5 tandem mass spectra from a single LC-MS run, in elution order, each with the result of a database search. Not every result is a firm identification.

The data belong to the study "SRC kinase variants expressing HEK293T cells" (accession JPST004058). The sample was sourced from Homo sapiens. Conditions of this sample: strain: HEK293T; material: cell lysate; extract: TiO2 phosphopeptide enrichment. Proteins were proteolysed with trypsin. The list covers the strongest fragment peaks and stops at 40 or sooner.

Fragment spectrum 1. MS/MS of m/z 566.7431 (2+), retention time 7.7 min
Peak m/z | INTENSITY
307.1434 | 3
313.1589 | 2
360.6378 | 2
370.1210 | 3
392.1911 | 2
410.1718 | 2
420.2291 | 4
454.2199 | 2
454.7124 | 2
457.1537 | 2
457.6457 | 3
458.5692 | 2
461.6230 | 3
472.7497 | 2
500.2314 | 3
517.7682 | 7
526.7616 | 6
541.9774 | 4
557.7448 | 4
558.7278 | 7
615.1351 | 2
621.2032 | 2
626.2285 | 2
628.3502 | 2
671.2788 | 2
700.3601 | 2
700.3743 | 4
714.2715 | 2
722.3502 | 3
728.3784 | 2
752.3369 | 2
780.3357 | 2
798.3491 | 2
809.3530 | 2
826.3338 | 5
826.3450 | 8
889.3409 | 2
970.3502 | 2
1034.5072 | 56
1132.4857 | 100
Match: SRS(ph)SQSIC(cam)K
Confidence in the match: low, 60%
Runners-up: S(ph)RSSQSIC(cam)K - very low, 25%
Fragment annotation (top candidate): y2 at 307.14 | b3-H3PO4 at 313.16 | y3 at 420.23 | precursor-H2O 2+ at 557.74 | b5 at 626.23 | y6 at 722.35 | a7 at 798.35 | b7 at 826.35 | y7 at 889.34 | precursor at 1132.49

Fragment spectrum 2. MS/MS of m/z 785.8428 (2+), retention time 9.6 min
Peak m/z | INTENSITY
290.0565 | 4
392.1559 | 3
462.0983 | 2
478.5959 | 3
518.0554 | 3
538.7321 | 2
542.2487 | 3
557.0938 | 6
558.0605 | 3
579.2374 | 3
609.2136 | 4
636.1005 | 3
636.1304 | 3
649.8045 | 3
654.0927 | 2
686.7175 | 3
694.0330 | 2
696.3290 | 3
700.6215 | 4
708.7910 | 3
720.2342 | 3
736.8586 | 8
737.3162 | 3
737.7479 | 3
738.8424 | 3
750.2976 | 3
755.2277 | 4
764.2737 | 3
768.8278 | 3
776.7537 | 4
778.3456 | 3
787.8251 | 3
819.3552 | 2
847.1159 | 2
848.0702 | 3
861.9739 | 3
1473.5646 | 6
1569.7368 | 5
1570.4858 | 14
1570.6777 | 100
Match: SSESPSSSPSS(ph)PARK
Confidence in the match: very low, 30%
Runners-up: SSESPSSS(ph)PSSPARK - very low, 15%; SSESPSSSPS(ph)SPARK - very low, 5%; another sequence or form - low, 50%
Fragment annotation (top candidate): y10 2+ at 542.25 | precursor-H3PO4 2+ at 736.86 | precursor at 1570.68

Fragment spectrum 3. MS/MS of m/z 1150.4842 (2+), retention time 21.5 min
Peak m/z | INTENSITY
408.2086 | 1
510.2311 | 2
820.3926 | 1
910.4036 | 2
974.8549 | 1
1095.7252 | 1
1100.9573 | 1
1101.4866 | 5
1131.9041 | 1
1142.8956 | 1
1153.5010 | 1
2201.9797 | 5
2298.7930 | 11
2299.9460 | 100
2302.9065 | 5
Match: YNTEGRVS(ph)PS(ph)PSQESLSSSK
Confidence in the match: very low, 20%
Runners-up: YNTEGRVS(ph)PSPSQES(ph)LSSSK - very low, 10%; YNTEGRVS(ph)PSPS(ph)QESLSSSK - very low, 10%; YNTEGRVSPS(ph)PSQES(ph)LSSSK - very low, 5%; another sequence or form - low, 55%
Fragment annotation (top candidate): y4 at 408.21 | b7 at 820.39 | precursor-H3PO4 2+ at 1101.49 | precursor at 2299.95

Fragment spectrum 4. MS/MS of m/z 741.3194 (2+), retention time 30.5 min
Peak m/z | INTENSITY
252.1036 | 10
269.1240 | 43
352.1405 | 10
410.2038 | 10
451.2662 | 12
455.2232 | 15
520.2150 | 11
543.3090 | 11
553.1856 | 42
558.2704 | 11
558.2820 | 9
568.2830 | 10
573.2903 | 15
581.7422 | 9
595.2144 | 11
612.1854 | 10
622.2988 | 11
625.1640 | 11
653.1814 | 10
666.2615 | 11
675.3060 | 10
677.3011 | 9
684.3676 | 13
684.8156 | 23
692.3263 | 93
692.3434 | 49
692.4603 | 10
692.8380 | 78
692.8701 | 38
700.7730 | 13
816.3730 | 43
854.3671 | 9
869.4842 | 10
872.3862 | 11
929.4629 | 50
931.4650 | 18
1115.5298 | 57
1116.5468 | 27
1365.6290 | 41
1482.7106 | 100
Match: S(ph)AQWLDQEEAPK
Confidence in the match: fairly high, 90%
Runners-up: n/a
Fragment annotation: b3-H3PO4 at 269.12 | b4 at 553.19 | y9 2+ at 558.27 | b5-H3PO4 at 568.28 | y5 at 573.29 | y10 2+ at 622.30 | b5 at 666.26 | precursor-H3PO4 2+ at 692.33 | y7 at 816.37 | y8 at 929.46 | y9 at 1115.53

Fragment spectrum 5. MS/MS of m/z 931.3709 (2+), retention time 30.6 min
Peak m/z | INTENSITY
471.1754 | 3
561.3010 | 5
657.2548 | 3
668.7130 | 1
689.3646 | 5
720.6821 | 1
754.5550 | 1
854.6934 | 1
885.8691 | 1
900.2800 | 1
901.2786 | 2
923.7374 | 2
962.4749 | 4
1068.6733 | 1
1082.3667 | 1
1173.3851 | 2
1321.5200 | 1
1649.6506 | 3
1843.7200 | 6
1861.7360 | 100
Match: DPEEADY(ph)C(cam)IQTLDGR
Confidence in the match: fairly high, 90%
Runners-up: n/a
Fragment annotation: b4 at 471.18 | y5 at 561.30 | y6 at 689.36 | b7 at 900.28 | y8 at 962.47 | b9 at 1173.39 | y13 at 1649.65 | precursor at 1861.74